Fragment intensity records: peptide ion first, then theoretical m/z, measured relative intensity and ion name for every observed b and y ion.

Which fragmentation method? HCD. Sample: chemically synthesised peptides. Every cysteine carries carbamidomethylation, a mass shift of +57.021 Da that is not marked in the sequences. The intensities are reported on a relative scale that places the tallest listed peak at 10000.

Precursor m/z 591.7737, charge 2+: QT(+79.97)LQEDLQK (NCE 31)
873.468|3401 y7;795.292|500 b6;
760.384|7798 y6;632.325|10000 y5;
503.282|3999 y4;388.255|3701 y3;
380.695|500 y6++;310.080|900 b2;
275.171|2200 y2;147.113|6099 y1

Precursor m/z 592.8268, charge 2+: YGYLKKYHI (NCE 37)
1021.583|1500 y8;964.561|700 y7;
916.493|900 b7;801.498|3000 y6;
753.429|2100 b6;688.414|7202 y5;
560.319|3899 y4;527.279|3101 b8++;
511.295|2800 y8++;497.239|500 b4;
482.784|1100 y7++;432.224|2800 y3;
401.253|800 y6++;384.155|6299 b3;
344.711|700 y5++;269.161|10000 y2;
221.092|7900 b2;132.102|700 y1

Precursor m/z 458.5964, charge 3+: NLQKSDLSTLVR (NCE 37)
1018.589|200 y9;890.494|1500 y8;
803.462|700 y7;799.431|100 b7;
688.435|1600 y6;686.347|700 b6;
575.351|10000 y5;571.320|200 b5;
488.319|7500 y4;484.288|1100 b4;
387.271|5200 y3;343.677|100 b6++;
274.187|3301 y2;244.663|200 y4++;
228.134|200 b2;175.119|4399 y1

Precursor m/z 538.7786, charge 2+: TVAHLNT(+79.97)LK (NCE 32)
876.434|6099 y7;805.397|1899 y6;
668.338|3201 y5;636.346|2000 b6;
555.254|1000 y4;522.303|1600 b5;
488.255|1000 y8++;441.211|600 y3;
438.721|4600 y7++;409.219|2800 b4;
260.197|3401 y2;201.123|10000 b2;
147.113|6201 y1

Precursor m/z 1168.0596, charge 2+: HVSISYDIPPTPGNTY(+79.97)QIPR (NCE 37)
1533.746|800 y13;1420.662|6499 y12;
1323.609|2900 y11;1226.557|2100 y10;
1125.509|4399 y9;1028.456|1100 y8;
971.435|600 y7;915.457|2700 b8;
802.373|8901 b7;756.344|600 y5;
710.835|1400 y12++;687.346|800 b6;
524.283|800 b5;437.251|1300 b4;
385.256|600 y3;324.167|2500 b3;
272.172|2400 y2;237.135|10000 b2;
175.119|900 y1

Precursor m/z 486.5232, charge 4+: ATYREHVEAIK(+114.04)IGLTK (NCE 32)
1170.590|600 b10;1057.506|500 b9;
986.469|400 b8;857.426|500 b7;
773.488|400 y6;758.358|2500 b6;
706.868|600 b11++;621.299|300 b5;
585.799|2500 b10++;531.350|4099 y5;
529.257|10000 b9++;509.276|100 b12+++;
493.738|4500 b8++;492.257|100 b4;
471.581|300 b11+++;429.217|1500 b7++;
418.266|7402 y4;387.248|100 y6++;
379.683|2100 b6++;361.245|900 y3;
266.179|200 y5++;248.160|2900 y2;
173.092|300 b2;147.113|1700 y1

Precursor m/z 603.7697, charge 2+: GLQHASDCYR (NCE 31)
1036.427|800 y8;908.368|7900 y7;
869.357|200 b8;771.309|10000 y6;
709.326|600 b7;700.272|6201 y5;
613.240|900 y4;594.299|300 b6;
575.259|600 y9++;518.717|1100 y8++;
507.267|1700 b5;498.213|2500 y3;
454.688|7402 y7++;436.230|1700 b4;
338.182|300 y2;299.171|800 b3;
175.119|600 y1;171.113|1100 b2

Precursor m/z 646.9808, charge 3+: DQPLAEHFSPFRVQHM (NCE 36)
1285.626|800 y10;1148.567|2800 y9;
1001.499|3799 y8;914.466|3401 y7;
848.425|5801 y14++;826.913|100 b14++;
817.414|300 y6;799.898|1600 y13++;
743.356|3601 y12++;707.838|1100 y11++;
670.345|500 y5;643.317|2800 y10++;
574.787|1300 y9++;525.267|300 b5;
514.244|400 y4;457.737|700 y7++;
454.230|200 b4;415.176|500 y3;
409.211|100 y6++;341.146|700 b3;
287.117|5801 y2;244.093|10000 b2;
150.058|1500 y1

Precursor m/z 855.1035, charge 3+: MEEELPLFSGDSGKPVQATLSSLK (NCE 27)
1574.838|100 y16;1315.758|200 y13;
1216.631|400 y23++;1152.110|1400 y22++;
1087.589|700 y21++;1043.609|900 y10;
1023.068|1400 y20++;966.525|10000 y19++;
917.999|400 y18++;861.457|1000 y17++;
847.488|100 y8;787.923|900 y16++;
744.407|200 y15++;658.383|200 y13++;
632.260|800 b5;519.176|1500 b4;
434.261|200 y4;390.133|1000 b3;
261.090|1600 b2

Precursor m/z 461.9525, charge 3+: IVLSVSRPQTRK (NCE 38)
635.883|2500 y11++;629.373|1801 y5;
586.349|10000 y10++;529.807|3799 y9++;
486.291|700 y8++;436.757|400 y7++;
303.214|100 y2;213.160|2500 b2;
147.113|400 y1

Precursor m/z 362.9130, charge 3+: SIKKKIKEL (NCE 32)
886.608|1000 y7;758.513|5801 y6;
698.492|1000 b6;630.419|5298 y5;
585.408|1300 b5;502.324|2900 y4;
500.350|2100 y8++;478.319|1400 b8++;
457.313|1000 b4;443.808|10000 y7++;
413.797|3101 b7++;389.239|8301 y3;
379.760|1000 y6++;349.750|500 b6++;
315.713|500 y5++;293.208|800 b5++;
261.145|300 y2;201.123|2600 b2;
132.102|5801 y1

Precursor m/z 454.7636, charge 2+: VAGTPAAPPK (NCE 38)
809.452|500 y9;738.414|500 y8;
580.345|1700 y6;483.293|300 y5;
412.255|900 y4;341.218|10000 y3;
329.182|100 b4;290.676|500 y6++;
244.166|2400 y2;228.134|800 b3;
171.113|1899 b2;147.113|500 y1

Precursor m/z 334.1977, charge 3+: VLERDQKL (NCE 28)
788.426|5298 y6;613.330|500 b5;
451.259|10000 y7++;394.717|9399 y6++;
388.255|1300 y3;330.195|1100 y5++;
260.197|2500 y2;213.160|1100 b2;
132.102|2700 y1